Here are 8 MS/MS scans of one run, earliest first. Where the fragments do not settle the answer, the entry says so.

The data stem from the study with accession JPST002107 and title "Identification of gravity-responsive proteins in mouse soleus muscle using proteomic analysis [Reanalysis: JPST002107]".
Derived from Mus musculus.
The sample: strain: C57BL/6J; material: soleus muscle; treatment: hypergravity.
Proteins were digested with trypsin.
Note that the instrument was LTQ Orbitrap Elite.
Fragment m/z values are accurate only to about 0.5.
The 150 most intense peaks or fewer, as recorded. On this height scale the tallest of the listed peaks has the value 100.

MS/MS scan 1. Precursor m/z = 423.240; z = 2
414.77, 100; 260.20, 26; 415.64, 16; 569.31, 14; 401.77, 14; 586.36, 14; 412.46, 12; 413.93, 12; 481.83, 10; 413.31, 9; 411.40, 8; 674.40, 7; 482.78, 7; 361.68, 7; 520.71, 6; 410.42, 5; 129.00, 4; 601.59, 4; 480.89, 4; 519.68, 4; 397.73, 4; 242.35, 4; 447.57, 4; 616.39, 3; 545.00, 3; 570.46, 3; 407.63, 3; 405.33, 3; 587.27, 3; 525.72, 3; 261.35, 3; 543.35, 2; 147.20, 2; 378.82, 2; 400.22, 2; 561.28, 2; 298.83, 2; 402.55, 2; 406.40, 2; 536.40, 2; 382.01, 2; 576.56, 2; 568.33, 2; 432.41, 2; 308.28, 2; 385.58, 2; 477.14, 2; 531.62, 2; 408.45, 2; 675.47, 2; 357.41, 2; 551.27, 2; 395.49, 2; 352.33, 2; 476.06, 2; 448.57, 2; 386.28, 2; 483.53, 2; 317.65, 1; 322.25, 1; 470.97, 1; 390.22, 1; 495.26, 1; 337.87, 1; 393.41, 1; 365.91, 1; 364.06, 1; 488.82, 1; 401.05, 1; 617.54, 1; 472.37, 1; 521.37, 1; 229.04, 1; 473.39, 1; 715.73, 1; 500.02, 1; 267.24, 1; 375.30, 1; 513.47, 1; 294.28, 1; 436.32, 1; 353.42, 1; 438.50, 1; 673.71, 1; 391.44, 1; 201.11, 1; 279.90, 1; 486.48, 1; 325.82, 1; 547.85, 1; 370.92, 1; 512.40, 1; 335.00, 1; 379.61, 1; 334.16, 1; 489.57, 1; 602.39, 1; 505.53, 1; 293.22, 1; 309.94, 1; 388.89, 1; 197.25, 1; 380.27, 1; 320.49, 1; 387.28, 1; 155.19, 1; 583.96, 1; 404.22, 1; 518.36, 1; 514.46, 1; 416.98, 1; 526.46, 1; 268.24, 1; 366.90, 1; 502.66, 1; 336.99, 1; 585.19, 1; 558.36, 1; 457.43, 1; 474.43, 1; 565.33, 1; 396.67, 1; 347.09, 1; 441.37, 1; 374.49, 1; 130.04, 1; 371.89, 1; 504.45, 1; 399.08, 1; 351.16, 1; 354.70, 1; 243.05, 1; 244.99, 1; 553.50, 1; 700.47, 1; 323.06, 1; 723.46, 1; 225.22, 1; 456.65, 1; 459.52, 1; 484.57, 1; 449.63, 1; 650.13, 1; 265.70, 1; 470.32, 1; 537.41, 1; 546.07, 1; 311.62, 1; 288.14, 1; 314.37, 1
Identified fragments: 147.20 y1, 260.20 y2, 586.36 b5, 129.00 y1-H2O, 569.31 b5-NH3, 587.27 b5 M+1
Candidates, best first:
- KEVNDLK 25%
- QIENTLK 10%

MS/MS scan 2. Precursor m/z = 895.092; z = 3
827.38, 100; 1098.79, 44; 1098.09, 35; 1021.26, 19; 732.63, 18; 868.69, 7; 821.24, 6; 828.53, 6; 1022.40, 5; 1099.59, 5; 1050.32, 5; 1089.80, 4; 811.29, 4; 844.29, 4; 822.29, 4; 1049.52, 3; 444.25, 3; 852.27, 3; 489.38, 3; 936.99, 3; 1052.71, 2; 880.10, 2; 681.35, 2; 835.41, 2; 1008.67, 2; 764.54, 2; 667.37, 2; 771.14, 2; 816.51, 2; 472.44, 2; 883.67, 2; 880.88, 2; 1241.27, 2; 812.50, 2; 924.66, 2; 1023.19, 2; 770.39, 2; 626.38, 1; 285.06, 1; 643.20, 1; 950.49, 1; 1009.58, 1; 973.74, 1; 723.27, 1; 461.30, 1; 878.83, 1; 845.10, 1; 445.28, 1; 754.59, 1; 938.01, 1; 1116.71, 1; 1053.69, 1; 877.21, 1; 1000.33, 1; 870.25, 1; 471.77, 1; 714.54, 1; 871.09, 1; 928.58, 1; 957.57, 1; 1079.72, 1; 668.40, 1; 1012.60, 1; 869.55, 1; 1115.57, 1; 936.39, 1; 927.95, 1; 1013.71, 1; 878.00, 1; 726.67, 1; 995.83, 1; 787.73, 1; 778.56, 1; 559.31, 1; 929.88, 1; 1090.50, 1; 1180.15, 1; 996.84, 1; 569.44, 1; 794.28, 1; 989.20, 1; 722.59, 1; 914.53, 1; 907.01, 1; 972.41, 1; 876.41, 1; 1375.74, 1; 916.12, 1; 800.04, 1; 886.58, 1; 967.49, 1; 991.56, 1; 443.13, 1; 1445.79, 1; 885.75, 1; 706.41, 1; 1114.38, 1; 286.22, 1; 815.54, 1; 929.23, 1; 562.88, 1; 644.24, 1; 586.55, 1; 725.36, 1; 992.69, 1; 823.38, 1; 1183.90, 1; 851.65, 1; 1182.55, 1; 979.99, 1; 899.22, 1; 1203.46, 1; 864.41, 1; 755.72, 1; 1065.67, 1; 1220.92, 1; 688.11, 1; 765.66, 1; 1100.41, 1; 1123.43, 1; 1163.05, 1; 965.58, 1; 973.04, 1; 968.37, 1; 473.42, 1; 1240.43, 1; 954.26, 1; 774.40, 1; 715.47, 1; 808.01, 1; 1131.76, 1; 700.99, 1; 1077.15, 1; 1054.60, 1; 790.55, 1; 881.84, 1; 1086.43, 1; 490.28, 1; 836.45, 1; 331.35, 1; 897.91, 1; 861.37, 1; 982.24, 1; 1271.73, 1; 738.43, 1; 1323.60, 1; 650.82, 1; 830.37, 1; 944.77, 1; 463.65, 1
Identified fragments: 1052.71 y12, 844.29 y19^2, 1021.26 y23^2, 681.35 y23^3, 1049.52 y24^2, 1098.09 y25^2, 732.63 y25^3, 827.38 y28^3, 489.38 b5, 936.99 b21^2, 490.28 b5 M+1, 1053.69 y12 M+1
Candidates, best first:
- GFP(+15.99)GNPGPP(+15.99)GSP(+15.99)GAAGHQGAIGSP(+15.99)GPAGPR 30%

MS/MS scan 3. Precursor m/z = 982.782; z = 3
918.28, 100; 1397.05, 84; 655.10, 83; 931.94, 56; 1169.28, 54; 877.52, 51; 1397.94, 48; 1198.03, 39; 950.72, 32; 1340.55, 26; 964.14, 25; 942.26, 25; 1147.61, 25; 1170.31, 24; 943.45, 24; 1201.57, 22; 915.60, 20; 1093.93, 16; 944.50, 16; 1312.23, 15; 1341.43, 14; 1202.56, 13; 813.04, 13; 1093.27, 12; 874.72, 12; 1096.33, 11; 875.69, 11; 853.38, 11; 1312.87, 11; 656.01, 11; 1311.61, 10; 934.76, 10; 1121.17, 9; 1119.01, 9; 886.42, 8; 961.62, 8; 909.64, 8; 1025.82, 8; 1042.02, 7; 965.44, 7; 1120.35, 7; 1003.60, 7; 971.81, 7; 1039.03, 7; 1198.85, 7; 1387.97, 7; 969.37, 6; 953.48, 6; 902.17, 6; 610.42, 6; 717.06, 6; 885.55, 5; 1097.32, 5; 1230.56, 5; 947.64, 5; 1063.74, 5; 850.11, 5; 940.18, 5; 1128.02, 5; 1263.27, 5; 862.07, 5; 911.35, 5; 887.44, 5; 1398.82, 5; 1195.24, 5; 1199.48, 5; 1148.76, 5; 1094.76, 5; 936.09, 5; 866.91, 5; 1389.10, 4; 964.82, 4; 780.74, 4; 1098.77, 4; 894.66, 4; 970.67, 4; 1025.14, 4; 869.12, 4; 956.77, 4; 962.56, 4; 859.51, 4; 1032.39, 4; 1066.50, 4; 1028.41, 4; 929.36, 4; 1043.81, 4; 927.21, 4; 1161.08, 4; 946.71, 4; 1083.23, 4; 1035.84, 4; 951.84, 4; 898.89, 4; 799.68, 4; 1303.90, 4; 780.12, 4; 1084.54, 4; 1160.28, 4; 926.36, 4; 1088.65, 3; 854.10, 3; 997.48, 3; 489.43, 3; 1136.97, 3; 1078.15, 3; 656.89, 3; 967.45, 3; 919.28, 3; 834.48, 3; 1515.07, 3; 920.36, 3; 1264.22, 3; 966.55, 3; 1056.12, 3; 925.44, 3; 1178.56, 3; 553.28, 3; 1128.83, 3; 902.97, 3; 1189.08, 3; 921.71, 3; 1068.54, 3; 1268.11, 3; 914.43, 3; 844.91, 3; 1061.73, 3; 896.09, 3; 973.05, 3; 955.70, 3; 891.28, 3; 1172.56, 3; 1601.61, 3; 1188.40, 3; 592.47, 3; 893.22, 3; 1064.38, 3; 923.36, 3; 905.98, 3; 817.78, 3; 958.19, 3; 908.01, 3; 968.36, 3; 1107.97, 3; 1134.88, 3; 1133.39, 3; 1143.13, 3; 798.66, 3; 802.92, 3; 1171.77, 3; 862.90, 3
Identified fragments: 1169.28 y25^2, 1198.03 y26^2, 1311.61 y28^2, 1340.55 y29^2, 1397.05 y30^2, 553.28 b6, 877.52 b10
Candidates, best first:
- GPP(+15.99)GPMGPP(+15.99)GLAGPP(+15.99)GESGREGSP(+15.99)GAEGSP(+15.99)GR 35%

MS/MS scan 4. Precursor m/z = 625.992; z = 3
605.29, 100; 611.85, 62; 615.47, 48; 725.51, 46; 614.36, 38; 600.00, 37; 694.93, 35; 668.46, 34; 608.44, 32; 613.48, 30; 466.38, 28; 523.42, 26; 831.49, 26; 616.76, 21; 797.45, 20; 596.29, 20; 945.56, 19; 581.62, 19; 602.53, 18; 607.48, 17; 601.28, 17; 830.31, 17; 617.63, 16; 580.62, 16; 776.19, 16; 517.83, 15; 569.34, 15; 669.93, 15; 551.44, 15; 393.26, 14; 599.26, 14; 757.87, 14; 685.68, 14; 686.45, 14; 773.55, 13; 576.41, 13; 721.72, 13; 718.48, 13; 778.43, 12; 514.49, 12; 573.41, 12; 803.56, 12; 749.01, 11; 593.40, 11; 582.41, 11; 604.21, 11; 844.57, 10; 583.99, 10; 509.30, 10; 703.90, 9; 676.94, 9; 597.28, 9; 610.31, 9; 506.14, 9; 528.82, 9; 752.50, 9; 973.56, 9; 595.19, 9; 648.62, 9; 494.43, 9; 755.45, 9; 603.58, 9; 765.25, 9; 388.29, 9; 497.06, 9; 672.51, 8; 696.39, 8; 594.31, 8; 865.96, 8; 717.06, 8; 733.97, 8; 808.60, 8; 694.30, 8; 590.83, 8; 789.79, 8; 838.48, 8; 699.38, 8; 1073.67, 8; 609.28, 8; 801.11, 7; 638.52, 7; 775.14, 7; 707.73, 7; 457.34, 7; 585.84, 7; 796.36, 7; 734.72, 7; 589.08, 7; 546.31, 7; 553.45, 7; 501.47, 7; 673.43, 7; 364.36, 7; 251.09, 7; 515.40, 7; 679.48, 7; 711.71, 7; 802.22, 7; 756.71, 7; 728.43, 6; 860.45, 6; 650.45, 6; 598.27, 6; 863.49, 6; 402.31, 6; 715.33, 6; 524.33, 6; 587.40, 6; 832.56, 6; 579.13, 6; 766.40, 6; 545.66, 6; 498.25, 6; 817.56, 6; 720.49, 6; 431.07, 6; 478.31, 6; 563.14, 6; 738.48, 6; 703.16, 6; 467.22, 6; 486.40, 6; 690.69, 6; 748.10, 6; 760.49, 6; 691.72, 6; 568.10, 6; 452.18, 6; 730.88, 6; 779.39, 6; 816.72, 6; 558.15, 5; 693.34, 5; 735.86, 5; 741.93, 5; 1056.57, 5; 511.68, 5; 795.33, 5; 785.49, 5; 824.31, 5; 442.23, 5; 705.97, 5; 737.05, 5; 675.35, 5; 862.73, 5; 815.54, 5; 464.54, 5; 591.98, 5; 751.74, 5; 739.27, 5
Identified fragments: no assignments
Candidates, best first: unassigned

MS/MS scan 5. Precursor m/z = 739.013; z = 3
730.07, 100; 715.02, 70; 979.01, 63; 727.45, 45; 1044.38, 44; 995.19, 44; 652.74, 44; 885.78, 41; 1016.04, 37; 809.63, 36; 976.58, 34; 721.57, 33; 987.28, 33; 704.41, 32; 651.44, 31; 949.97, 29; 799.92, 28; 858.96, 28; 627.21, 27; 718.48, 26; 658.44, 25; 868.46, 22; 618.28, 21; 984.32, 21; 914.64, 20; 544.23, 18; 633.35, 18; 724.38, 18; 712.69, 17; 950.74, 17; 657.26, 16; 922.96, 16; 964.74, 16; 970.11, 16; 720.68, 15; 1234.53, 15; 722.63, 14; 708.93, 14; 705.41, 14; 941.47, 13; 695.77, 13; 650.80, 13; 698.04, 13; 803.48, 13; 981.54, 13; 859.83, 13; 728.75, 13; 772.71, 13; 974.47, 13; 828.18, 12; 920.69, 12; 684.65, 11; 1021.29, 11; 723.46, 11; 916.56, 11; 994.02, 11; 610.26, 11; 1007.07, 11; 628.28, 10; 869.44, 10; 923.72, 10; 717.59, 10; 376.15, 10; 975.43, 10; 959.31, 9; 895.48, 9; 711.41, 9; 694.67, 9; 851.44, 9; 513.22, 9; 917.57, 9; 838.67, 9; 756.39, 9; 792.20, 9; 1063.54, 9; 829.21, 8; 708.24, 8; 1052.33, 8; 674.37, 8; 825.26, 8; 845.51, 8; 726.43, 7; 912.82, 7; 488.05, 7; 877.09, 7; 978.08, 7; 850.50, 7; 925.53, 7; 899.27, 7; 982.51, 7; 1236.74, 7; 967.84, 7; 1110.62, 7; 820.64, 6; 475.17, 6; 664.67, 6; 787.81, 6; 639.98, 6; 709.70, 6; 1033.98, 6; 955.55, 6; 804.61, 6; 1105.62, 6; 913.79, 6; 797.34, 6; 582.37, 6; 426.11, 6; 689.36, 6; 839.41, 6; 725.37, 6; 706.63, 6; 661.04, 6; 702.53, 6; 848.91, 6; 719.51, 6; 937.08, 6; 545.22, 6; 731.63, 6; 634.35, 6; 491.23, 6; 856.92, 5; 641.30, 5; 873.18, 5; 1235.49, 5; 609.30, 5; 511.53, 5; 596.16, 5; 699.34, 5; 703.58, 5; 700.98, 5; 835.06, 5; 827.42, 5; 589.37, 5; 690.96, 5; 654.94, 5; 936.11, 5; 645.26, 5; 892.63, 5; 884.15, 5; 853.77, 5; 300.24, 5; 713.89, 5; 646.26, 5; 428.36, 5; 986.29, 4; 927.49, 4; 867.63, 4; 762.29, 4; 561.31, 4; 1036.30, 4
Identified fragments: 376.15 y3, 513.22 y4, 627.21 y5, 868.46 y7, 981.54 y8, 1110.62 y9, 885.78 y15^2, 949.97 y16^2, 1044.38 y17^2, 618.28 b5, 845.51 b7, 974.47 b8, 1105.62 b9, 1234.53 b10, 674.37 b11^2, 920.69 b15^2, 1021.29 b17^2, 610.26 y5-NH3, 628.28 y5 M+1, 869.44 y7 M+1, 975.43 b8 M+1, 982.51 y8 M+1, 1235.49 b10 M+1
Candidates, best first:
- KM(+57.02)EGDLNEMEIQLNHSNR 35%
- K(+57.02)MEGDLNEMEIQLNHSNR 15%
- KME(+57.02)GDLNEMEIQLNHSNR 10%
- (+57.02)-KMEGDLNEMEIQLNHSNR 5%

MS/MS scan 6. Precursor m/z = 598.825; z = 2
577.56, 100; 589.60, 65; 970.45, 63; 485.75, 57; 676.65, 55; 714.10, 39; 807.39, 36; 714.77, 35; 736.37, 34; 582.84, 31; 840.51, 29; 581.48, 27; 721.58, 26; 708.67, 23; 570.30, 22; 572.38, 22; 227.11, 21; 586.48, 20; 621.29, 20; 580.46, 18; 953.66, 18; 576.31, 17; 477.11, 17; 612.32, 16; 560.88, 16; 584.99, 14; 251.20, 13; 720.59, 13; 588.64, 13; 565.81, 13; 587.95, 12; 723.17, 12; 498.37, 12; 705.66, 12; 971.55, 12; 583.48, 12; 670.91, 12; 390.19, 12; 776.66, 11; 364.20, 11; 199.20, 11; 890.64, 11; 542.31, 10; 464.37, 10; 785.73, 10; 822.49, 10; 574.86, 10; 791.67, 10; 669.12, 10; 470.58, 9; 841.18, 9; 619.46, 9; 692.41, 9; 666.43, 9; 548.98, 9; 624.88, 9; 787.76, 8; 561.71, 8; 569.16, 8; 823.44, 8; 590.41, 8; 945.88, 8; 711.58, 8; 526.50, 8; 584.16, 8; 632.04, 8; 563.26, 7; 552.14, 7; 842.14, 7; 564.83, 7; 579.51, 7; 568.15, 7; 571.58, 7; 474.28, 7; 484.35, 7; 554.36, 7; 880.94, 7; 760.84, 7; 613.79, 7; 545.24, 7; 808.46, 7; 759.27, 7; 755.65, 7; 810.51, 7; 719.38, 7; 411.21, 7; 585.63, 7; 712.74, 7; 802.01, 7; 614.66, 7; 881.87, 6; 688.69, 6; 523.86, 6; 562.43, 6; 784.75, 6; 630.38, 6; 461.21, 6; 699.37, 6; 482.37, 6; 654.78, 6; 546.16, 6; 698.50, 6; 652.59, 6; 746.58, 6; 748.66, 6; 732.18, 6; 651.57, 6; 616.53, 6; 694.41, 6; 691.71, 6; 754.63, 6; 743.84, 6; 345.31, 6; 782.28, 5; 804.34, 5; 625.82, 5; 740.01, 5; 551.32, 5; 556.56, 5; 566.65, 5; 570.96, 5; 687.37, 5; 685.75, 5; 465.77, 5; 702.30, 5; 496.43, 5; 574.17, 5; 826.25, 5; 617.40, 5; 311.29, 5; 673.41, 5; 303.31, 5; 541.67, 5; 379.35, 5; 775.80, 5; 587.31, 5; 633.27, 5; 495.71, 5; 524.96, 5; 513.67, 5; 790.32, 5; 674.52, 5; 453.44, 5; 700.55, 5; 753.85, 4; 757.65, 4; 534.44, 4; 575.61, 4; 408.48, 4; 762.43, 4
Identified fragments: 474.28 y3, 621.29 y4, 736.37 y5, 807.39 y6, 970.45 y7, 485.75 y7^2, 542.31 y8^2, 227.11 b2, 390.19 b3, 461.21 b4, 576.31 b5, 719.38 y5-NH3, 790.32 y6-NH3, 199.20 a2, 589.60 prec-H2O^2, 808.46 y6 M+1, 971.55 y7 M+1
Candidates, best first:
- ILYADFK(+43.01)QR 85%
Formula: C55H85N15O15
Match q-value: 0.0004
Residues whose order the peaks leave open: K7-R9

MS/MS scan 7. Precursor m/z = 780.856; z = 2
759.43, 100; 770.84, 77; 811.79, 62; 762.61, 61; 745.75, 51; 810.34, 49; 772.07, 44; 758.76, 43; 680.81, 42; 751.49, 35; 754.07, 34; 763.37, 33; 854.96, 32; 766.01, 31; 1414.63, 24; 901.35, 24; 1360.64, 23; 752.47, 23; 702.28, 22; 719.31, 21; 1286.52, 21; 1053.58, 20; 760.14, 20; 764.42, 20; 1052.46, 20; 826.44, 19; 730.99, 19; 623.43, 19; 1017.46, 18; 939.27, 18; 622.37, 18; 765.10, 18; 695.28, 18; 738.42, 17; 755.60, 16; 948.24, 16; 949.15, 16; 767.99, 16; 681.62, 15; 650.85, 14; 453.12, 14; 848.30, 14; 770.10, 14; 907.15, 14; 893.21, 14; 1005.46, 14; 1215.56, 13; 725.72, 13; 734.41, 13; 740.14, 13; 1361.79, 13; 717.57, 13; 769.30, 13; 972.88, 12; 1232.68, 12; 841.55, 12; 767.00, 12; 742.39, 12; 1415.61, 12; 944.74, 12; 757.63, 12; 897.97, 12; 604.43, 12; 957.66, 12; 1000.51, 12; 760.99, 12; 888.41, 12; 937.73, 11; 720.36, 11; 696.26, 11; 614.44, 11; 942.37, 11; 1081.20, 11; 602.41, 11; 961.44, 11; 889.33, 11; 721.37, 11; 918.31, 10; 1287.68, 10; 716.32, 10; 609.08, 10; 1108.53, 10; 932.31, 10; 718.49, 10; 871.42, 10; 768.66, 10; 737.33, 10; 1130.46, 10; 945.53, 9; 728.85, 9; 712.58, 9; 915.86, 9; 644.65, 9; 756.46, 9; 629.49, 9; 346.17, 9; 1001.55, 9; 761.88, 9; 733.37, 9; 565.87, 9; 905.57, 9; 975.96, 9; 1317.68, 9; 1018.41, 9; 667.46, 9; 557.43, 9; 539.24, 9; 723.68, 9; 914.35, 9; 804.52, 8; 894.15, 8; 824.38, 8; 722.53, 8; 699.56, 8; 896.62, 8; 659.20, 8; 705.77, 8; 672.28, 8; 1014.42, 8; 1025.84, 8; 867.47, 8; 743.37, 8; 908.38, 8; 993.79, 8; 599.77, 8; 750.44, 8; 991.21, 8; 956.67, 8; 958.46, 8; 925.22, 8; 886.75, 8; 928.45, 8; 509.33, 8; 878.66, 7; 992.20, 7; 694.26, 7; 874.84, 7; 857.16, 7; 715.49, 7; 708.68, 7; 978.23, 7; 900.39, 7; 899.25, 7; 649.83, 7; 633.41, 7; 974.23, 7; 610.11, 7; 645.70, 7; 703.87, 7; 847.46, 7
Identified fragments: 346.17 y3, 509.33 y4, 622.37 y5, 751.49 y6, 888.41 y7, 1017.46 y8, 1130.46 y9, 623.43 y10^2, 1360.64 y11, 680.81 y11^2, 810.34 b7, 1052.46 b9, 1215.56 b10, 1286.52 b11, 1414.63 b12, 733.37 y6-H2O, 734.41 y6-NH3, 871.42 y7-NH3, 1018.41 y8 M+1, 1287.68 b11 M+1, 1361.79 y11 M+1, 1415.61 b12 M+1
Candidates, best first:
- SIDDLEDELYAQK with a sodium ion in place of a proton (+21.982 Da) (unlocalised) 90%
Source protein: Tropomyosin alpha-1 chain (Tpm1, P58771)

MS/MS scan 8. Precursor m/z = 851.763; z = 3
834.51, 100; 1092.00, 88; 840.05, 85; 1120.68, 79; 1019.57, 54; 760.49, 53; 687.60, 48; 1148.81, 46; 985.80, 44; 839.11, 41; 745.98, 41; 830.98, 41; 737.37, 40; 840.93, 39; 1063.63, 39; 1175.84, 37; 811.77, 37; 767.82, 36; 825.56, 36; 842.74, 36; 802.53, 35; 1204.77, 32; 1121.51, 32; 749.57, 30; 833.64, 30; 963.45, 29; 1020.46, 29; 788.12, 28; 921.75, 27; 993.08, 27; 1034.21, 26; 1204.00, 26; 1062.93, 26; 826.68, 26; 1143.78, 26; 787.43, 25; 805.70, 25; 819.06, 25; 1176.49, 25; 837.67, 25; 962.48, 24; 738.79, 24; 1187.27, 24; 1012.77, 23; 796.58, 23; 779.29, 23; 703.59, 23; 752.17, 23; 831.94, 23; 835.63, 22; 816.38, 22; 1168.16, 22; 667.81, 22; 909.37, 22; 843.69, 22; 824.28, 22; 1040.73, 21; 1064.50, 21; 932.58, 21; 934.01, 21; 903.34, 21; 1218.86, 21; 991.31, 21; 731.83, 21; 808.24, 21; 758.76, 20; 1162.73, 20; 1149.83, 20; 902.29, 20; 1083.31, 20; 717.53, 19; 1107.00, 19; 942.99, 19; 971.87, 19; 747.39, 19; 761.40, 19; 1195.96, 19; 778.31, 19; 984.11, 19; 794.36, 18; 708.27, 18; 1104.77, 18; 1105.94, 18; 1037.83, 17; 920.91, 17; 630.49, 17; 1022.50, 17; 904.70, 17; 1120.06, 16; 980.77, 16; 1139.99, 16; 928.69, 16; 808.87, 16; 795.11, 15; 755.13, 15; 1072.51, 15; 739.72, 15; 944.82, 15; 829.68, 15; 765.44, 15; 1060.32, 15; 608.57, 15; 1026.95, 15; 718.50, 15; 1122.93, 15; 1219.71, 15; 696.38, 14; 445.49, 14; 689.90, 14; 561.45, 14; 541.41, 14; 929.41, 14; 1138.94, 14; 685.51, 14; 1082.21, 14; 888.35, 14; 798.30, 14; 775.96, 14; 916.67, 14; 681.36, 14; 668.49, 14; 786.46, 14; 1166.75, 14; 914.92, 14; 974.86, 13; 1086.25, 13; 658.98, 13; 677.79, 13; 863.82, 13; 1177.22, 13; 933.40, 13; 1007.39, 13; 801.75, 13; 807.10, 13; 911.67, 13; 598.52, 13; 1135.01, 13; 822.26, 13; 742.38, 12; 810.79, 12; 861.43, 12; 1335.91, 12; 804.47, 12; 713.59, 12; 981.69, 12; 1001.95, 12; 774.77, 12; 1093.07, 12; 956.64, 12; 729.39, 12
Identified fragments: no assignments
Candidates, best first: unknown